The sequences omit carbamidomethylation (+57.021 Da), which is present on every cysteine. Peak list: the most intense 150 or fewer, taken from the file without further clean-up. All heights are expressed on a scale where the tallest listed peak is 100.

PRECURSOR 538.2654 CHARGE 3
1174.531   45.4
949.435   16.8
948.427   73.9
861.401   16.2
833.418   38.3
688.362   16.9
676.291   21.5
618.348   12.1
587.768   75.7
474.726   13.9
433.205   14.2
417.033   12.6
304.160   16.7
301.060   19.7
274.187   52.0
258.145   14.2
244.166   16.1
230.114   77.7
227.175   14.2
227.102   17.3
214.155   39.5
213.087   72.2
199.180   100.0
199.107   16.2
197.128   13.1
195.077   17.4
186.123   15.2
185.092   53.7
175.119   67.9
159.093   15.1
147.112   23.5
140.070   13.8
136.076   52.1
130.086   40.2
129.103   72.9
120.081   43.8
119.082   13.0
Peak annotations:
- 199.18: a2
- 587.77: y10^2
- 948.43: y8
- 175.12: y1
- 1174.53: y10
- 676.29: y5
- 949.44: y8 isotope
- 304.16: y2
- 861.40: y7
- 433.21: y3
- 227.18: b2
- 474.73: y8^2
Best candidate: ILPDPESGKNEEER 0.99
PTMs: none | Elemental formula: C67H109N19O27 | Calculated monoisotopic mass: 1611.7740 Da | Error: +0.2 ppm | Organism: Plasmodium berghei | Observed mass: 1611.774 Da

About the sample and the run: Proteolysis was carried out with trypsin. Measured on Q Exactive Plus.